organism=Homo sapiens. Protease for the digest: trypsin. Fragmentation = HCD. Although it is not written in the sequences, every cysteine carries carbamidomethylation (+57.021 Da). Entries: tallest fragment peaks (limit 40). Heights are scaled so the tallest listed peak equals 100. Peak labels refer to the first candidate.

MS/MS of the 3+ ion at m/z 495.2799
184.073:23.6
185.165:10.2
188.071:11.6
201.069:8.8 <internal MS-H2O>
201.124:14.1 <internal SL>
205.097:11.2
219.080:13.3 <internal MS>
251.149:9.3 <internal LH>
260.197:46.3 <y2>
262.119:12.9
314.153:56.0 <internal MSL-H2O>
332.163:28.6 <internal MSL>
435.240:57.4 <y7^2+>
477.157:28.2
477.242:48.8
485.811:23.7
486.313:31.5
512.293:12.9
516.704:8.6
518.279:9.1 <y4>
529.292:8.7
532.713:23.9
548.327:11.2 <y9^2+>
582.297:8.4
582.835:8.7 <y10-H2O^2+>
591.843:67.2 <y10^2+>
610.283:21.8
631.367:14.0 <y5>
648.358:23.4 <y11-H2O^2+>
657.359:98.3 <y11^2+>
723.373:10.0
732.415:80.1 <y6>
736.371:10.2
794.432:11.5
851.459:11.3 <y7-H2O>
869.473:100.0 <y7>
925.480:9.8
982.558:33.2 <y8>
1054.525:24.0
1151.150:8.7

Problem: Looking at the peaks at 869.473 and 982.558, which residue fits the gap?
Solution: The spacing of 113.085 matches leucine or isoleucine (L/I), whose residue mass is 113.084.

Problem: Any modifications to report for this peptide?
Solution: Nope.

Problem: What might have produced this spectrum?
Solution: AVMSLLHTLEELK
Certainty: almost certain, 99%

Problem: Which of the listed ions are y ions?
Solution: y2, y4, y5, y6, y7, y8, y9, y10 and y11.

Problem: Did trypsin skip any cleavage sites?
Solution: No.

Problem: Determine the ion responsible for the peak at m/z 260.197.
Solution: Ion: y2. m/z: 260.197. Corresponds to the last 2 residues (LK), charge 1+.